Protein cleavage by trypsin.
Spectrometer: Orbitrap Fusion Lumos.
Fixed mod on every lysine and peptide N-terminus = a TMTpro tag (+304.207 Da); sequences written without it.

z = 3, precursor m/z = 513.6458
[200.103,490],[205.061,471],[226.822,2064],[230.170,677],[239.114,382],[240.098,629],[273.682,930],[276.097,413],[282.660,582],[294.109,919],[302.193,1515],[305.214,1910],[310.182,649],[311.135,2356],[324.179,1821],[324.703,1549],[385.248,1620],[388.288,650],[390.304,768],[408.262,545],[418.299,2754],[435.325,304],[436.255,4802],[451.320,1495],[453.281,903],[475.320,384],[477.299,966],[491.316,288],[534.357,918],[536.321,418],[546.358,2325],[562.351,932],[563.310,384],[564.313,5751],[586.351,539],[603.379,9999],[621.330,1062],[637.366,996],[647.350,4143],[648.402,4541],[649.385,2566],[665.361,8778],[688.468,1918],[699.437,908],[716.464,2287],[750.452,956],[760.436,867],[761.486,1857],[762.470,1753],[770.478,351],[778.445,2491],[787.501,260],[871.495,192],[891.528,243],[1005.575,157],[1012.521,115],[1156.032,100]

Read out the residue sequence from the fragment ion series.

The precursor, m/z 513.6458 with charge state 3+, has neutral mass 1537.916 Da.

The y series is read from the C-terminus and starts from water plus a proton (19.018):
y1 451.320: +432.302 = K(+304.21)
y2 534.357: +83.037 = T(-18.01)
y3 648.402: +114.045 = N
y4 761.486: +113.084 = L/I
How far from the last y ion to MH+? 777.44 = a stretch that the mass alone does not identify

b series, N-terminal end first, starting from the mass of a proton (1.007):
b1 436.255: +435.248 = M with the terminal +304.21
b2 564.313: +128.058 = Q
b3 665.361: +101.048 = T
b4 778.445: +113.084 = L/I
b5 891.528: +113.083 = L/I
b6 1005.575: +114.047 = N
How far from the last b ion to MH+ minus water? 515.34 = a stretch that the mass alone does not identify

The peptide MQTIINT[Dehydrated]K is the match, with a theoretical mass of 1537.915 Da. These steps cannot tell L from I.

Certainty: 90%
Annotated peaks:
665.36 b(3)
564.31 b(2)
436.26 b(1)
648.40 y(3)
647.35 b(3)-H2O
778.45 b(4)
305.21 cleaved tag
761.49 y(4)
324.70 y(3) 2+
451.32 y(1)
637.37 a(3)
750.45 a(4)
534.36 y(2)
760.44 b(4)-H2O
408.26 a(1)
536.32 a(2)
891.53 b(5)
1005.58 b(6)